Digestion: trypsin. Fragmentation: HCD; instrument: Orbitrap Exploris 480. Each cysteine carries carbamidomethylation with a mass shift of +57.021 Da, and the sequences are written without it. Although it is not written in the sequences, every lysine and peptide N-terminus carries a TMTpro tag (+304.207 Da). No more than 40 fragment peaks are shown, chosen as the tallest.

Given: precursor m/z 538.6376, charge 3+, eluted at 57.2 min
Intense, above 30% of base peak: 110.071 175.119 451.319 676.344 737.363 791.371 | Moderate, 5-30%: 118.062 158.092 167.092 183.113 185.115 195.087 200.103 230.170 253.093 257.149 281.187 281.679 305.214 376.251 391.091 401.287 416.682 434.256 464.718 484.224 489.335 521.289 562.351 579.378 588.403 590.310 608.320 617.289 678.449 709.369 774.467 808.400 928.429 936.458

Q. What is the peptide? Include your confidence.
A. ESSEAQVQK, secure, 99%

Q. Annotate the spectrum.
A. 737.363 = b4, 451.319 = y1, 579.378 = y2, 808.400 = b5, 608.320 = b3, 562.351 = y2-NH3, 590.310 = b3-H2O, 936.458 = b6, 434.256 = b1, 521.289 = b2, 709.369 = a4, 678.449 = y3, 305.214 = tag ion, 281.679 = y2-NH3²⁺

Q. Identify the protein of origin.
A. Protein PRRC2C (PRRC2C, Q9Y520), residues 865 to 873.

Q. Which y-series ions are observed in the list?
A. y1, y2 and y3.